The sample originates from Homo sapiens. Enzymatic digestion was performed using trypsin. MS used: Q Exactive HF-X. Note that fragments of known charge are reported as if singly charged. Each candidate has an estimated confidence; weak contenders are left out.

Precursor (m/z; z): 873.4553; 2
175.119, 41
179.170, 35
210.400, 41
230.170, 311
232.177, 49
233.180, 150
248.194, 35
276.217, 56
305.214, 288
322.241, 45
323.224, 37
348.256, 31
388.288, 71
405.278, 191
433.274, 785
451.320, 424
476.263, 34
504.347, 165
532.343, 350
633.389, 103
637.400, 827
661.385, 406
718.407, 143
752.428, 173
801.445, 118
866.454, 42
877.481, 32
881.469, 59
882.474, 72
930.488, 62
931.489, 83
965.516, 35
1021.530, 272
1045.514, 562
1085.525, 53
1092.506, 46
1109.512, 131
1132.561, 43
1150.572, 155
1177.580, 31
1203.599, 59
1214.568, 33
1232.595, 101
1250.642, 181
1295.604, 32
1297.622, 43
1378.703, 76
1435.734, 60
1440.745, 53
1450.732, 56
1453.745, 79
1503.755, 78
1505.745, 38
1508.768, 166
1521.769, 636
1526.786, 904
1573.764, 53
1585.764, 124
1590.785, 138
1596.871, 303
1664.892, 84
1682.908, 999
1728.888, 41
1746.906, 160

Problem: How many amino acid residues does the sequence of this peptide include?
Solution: 9 residues long.

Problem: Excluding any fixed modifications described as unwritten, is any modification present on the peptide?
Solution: Yes: a TMTpro tag on the N-terminus, oxidation on M5 and a TMTpro tag on K9.

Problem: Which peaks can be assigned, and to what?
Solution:
ion	m/z
intact tag	305.214
a1	405.278
b1	433.274
y1	451.320
a2	504.347
b2	532.343
a3	633.389
y2	637.400
b3	661.385
b4	718.407
y3	752.428
b5-CH4SO	801.445
y4	881.469
b6-CH4SO	930.488
y6-CH4SO	1021.530
b7-CH4SO	1045.514
y6	1085.525
b7	1109.512
y7-CH4SO	1150.572
y7	1214.568

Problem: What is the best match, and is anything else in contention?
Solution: [+304.2071]-QVEGM[+15.9949]EDWK[+304.2071] [secure, 99%]

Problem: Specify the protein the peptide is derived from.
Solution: Zinc-alpha-2-glycoprotein (AZGP1, P25311), residues 76 to 84.

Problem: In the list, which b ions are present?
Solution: b1, b2, b3, b4 and b7.

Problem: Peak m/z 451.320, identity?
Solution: The signal at m/z 451.320 is annotated y1: the last residue (K), charge 1+.

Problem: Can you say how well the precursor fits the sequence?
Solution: By calculation the m/z is 873.4548, which means an error of +0.5 ppm.